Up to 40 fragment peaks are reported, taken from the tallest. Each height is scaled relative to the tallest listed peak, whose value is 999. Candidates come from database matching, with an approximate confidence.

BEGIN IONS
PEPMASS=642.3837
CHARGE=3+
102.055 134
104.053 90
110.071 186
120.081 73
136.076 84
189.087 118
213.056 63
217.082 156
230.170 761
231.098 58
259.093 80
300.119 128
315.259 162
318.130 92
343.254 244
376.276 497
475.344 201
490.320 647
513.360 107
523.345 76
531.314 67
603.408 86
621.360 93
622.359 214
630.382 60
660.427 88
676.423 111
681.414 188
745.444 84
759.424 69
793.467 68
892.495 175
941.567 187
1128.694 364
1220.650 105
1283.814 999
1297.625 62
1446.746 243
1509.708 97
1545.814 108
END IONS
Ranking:
#1 (+229.16)-GLLYSEVTASSLVK(+229.16) 0.85
Intensity explained: 29%
Species: Homo sapiens
Measured neutral mass: 1924.129 Da
Termini: one end was not made by the enzyme
Order not shown by the fragments: G1-L3, S5-E6, V7-L12
Annotation:
| m/z | ion |
|---|---|
| 102.06 | imm E |
| 136.08 | imm Y |
| 230.17 | cleaved tag |
| 376.28 | y1 |
| 475.34 | y2 |
| 513.36 | b3 |
| 676.42 | b4 |
| 745.44 | b5-H2O |
| 892.50 | b6 |

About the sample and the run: The sample originates from Homo sapiens. Sample conditions: material: esophageal biopsy; multiplexed: Barrett's esophagus, paired adjacent normal and non-Barrett's control biopsies. Cleaved with trypsin. The data come from Q Exactive HF-X. Note that fragments of known charge are reported as if singly charged.